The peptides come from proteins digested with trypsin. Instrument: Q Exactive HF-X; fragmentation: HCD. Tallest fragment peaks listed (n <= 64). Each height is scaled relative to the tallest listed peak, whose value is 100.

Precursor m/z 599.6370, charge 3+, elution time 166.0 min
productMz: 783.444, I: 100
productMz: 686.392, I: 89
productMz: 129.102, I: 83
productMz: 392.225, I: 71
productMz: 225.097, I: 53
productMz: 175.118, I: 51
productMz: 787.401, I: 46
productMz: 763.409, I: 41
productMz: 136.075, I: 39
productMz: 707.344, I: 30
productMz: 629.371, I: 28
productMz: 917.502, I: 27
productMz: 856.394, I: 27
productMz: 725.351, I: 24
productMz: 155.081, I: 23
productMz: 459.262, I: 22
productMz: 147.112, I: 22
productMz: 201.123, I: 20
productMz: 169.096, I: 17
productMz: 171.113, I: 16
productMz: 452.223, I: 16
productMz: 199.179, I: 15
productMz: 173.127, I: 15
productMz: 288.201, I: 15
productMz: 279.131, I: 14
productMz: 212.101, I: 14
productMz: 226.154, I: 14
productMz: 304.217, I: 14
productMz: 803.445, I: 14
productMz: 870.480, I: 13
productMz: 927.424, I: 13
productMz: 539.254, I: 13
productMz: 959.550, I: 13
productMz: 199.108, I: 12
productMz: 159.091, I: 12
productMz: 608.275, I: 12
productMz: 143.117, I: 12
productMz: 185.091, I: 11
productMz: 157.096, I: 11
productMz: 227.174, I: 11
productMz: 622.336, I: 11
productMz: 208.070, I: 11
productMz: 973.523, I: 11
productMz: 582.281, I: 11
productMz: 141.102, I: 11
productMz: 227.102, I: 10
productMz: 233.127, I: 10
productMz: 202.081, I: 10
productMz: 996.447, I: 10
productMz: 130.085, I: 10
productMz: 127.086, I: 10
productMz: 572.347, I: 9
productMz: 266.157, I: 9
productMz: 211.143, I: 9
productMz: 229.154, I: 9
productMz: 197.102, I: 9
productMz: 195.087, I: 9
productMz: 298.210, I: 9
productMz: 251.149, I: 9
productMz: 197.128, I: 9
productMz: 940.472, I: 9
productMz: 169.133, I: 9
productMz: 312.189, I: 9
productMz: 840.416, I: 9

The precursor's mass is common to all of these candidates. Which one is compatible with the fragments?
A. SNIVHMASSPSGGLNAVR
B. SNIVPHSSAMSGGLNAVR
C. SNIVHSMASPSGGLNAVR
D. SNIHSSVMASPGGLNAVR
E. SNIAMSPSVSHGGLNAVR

The answer is D. Count of matched b and y ions: 9 for A, 6 for B, 9 for C, 14 for D and 6 for E.

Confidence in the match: fairly confident, 90%
Annotation:
| m/z | ion |
|---|---|
| 127.086 | int(PG-CO) |
| 143.117 | int(GL-CO) |
| 155.081 | int(PG) |
| 157.096 | int(SP-CO) |
| 171.113 | int(GL) |
| 175.118 | y1 |
| 185.091 | int(SP) |
| 197.102 | int(HS-CO) |
| 202.081 | b2 |
| 212.101 | int(PGG) |
| 225.097 | int(HS) |
| 251.149 | int(IH) |
| 392.225 | y8^2 |
| 452.223 | b4 |
| 459.262 | y4 |
| 539.254 | b5 |
| 572.347 | y5 |
| 608.275 | b6-H2O |
| 629.371 | y6 |
| 686.392 | y7 |
| 707.344 | b7-H2O |
| 725.351 | b7 |
| 783.444 | y8 |
| 856.394 | b8 |
| 870.480 | y9 |
| 927.424 | b9 |
| 996.447 | b10-H2O |